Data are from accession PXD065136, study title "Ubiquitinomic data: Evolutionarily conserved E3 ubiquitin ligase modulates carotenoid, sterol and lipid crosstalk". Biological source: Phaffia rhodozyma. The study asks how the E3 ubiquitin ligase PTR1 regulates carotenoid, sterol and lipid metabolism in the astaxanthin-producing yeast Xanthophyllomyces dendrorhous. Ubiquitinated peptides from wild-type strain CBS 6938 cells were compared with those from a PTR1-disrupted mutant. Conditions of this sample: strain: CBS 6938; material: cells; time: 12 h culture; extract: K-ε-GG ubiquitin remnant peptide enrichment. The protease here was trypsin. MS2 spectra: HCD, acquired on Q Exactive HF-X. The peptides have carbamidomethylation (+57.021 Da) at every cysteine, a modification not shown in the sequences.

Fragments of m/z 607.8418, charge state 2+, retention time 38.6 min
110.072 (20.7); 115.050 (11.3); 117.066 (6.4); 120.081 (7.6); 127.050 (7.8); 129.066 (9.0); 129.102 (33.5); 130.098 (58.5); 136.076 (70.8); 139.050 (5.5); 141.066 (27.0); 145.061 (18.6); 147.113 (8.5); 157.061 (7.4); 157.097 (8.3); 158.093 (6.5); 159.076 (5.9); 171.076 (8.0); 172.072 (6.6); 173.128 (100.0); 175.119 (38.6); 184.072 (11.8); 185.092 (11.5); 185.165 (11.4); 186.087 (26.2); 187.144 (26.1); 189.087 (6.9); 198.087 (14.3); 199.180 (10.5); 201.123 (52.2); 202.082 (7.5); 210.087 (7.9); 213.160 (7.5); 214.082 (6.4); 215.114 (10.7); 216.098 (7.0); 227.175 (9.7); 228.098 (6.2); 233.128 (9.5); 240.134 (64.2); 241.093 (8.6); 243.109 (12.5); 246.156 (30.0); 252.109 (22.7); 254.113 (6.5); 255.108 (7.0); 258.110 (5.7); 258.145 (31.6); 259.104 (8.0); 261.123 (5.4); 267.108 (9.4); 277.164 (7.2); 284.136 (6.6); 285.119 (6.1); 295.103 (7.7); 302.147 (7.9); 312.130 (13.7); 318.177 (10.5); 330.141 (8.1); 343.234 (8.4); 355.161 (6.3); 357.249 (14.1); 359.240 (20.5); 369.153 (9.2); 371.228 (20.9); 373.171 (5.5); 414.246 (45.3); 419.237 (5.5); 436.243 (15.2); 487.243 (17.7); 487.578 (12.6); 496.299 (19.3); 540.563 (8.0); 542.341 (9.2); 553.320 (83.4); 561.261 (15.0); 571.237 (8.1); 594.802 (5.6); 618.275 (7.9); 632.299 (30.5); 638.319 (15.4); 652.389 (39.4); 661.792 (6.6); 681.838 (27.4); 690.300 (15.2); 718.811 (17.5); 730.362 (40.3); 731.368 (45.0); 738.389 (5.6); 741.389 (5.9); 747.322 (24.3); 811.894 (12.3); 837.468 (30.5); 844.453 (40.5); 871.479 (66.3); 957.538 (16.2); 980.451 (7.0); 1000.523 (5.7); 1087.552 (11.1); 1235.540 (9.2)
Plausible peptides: {"GTVIIVANEGNK": "99%"}
Modifications: none
Chemical formula: C52H91N15O18
Theoretical neutral mass: 1213.6667 Da
Precursor error: +2.0 ppm
Intensity explained: 20%
Backbone bonds with an ion: 8 of 11
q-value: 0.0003
Protein's organism: Phaffia rhodozyma
Measured neutral mass: 1213.669 Da
Residues whose order the peaks leave open: G1-T2, N8-E9, G10-N11
Fragment ions: y1-H2O = 129.102; b2-H2O = 141.066; y1 = 147.113; b2 = 159.076; b3-H2O = 240.134; b3 = 258.145; y3 = 318.177; a4 = 343.234; b4 = 371.228; y5 = 561.261; y6 = 632.299; y7 = 731.368; y8 = 844.453; y9 = 957.538